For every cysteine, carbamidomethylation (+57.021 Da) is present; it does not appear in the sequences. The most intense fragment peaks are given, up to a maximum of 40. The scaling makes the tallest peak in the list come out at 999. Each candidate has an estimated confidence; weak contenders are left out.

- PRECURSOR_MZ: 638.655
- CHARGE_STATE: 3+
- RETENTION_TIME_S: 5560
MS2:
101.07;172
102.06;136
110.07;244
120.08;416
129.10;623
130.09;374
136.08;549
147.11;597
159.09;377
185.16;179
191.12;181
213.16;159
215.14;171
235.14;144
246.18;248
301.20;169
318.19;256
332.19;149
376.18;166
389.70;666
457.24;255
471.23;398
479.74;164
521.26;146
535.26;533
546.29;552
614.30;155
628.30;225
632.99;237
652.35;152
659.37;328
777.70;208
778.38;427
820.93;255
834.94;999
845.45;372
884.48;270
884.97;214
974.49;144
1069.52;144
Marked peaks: {"Q immonium": 101.07, "H immonium": 110.07, "y1-18": 129.10, "y1-17": 130.09, "Y immonium": 136.08, "y1": 147.11, "W immonium": 159.09, "b6^2+": 332.19, "y3": 376.18, "b7^2+": 389.70, "b8^2+": 471.23, "b9^2+": 535.26, "y5": 546.29, "b10^2+": 628.30, "parent-17^3+": 632.99, "y6": 659.37, "y7": 845.45, "b9": 1069.52}
Match: VNRVGHDYQWIGLNDK, 0.99
PTMs: none
Molecular formula: C85H128N26O25
Bonds covered: 8 of 15
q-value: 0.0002
Organism: Homo sapiens
Specificity: one end was not made by the enzyme
Stretches of unproven order: V1-H6, G12-L13, N14-D15

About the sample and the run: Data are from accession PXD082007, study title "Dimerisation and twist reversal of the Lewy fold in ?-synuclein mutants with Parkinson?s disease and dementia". Material from Homo sapiens was analysed. Protease: trypsin. Note that fragmentation was by HCD.